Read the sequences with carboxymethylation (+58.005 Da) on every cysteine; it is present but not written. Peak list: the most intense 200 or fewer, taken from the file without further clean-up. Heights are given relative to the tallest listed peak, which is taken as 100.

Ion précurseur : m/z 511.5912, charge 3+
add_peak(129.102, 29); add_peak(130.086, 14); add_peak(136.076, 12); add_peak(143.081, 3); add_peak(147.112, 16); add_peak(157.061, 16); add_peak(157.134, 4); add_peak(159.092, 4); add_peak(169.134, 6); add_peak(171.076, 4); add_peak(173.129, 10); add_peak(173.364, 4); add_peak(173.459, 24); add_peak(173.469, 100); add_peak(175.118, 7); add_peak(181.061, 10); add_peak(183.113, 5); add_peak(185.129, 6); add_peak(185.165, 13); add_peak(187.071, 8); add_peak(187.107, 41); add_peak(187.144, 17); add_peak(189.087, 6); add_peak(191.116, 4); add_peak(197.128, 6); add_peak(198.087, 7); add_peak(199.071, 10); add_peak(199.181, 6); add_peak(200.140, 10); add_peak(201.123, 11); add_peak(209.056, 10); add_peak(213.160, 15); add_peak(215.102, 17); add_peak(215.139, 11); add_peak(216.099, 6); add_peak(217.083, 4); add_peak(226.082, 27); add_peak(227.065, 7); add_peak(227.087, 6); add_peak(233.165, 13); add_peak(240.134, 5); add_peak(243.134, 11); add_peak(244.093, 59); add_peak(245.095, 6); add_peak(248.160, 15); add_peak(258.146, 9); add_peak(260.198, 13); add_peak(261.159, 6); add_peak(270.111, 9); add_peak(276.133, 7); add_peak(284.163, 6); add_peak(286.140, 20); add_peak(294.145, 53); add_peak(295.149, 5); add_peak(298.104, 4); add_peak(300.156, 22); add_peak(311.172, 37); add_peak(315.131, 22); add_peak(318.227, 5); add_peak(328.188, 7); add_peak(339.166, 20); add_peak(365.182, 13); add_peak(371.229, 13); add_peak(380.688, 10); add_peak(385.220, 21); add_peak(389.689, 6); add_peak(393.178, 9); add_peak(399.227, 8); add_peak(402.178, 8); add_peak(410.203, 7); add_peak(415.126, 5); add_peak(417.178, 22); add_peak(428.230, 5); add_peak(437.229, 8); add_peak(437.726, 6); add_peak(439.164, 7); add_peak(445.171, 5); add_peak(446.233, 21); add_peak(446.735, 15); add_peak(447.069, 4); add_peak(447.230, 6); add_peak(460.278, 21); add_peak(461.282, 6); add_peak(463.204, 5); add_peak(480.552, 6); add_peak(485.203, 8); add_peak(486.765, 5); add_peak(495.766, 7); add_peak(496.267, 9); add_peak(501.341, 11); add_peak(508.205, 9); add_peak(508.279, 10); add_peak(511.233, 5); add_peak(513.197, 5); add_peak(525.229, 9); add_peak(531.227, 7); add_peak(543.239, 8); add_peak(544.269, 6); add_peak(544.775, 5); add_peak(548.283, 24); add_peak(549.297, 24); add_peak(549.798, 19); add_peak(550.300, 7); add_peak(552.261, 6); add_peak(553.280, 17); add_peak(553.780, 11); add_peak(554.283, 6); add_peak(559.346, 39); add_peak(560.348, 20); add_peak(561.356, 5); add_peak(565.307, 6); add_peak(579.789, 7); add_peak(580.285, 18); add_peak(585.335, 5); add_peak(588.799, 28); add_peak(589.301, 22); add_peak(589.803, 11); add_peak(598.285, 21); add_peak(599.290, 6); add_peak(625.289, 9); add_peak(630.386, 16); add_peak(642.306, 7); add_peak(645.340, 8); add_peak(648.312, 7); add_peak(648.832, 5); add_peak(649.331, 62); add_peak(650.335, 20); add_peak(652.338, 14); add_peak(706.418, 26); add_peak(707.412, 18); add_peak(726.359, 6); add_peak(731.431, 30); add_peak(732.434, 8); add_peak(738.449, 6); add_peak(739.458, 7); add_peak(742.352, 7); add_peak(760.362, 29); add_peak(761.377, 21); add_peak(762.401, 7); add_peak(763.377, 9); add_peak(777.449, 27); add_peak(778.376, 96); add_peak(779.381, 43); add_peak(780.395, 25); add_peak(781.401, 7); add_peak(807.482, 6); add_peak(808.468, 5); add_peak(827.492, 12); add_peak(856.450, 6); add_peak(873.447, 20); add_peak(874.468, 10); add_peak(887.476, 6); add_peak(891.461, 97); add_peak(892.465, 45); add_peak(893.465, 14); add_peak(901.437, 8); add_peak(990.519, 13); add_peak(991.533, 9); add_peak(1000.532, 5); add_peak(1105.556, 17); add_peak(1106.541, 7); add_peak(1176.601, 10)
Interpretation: ENIADVLETYHTK (prob. 99%)
Modifications: none
Calculated monoisotopic mass: 1531.7518 Da
Intensity explained: 45%
Order not fixed by the main ion series: E1-N2
Fragment ions: 129.102 = y1-H2O; 130.086 = y1-NH3; 136.076 = immonium Y; 147.112 = y1; 216.099 = a2; 226.082 = b2-H2O; 227.065 = b2-NH3; 227.087 = b2-H2O 13C; 244.093 = b2; 245.095 = b2 13C; 248.160 = y2; 286.140 = int. ADV; 300.156 = int. IAD; 328.188 = int. DVL; 339.166 = b3-H2O; 380.688 = y6-H2O(2+); 385.220 = y3; 389.689 = y6(2+); 399.227 = int. IADV; 402.178 = int. TYH; 410.203 = b4-H2O; 437.229 = y7-H2O(2+); 437.726 = y7-H2O(2+) 13C; 446.233 = y7(2+); 446.735 = y7(2+) 13C; 486.765 = y8-H2O(2+); 495.766 = y8(2+); 496.267 = y8(2+) 13C; 525.229 = b5-H2O; 543.239 = b5; 544.269 = y9-H2O(2+); 544.775 = y9-H2O(2+) 13C; 548.283 = y4; 553.280 = y9(2+); 553.780 = y9(2+) 13C; 554.283 = y9(2+) 13C2; 579.789 = y10-H2O(2+); 580.285 = y10-NH3(2+); 588.799 = y10(2+); 589.301 = y10(2+) 13C; 589.803 = y10(2+) 13C2; 625.289 = b6-NH3; 642.306 = b6; 645.340 = y11(2+); 649.331 = y5; 650.335 = y5 13C; 760.362 = y6-H2O; 778.376 = y6; 779.381 = y6 13C; 873.447 = y7-H2O; 891.461 = y7; 892.465 = y7 13C; 893.465 = y7 13C2; 990.519 = y8; 1105.556 = y9; 1176.601 = y10

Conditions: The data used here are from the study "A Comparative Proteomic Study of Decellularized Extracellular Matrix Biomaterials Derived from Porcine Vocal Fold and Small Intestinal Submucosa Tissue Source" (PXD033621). The sample comes from Sus scrofa. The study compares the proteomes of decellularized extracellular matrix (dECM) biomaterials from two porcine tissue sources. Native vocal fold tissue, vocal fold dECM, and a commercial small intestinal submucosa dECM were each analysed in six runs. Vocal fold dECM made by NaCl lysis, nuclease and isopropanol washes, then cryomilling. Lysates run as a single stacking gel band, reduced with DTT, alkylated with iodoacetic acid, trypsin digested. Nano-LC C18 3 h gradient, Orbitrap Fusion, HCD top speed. Experimental condition: material: vocal fold; treatment: decellularized. Proteolysis: trypsin. Acquisition was done on Orbitrap Fusion.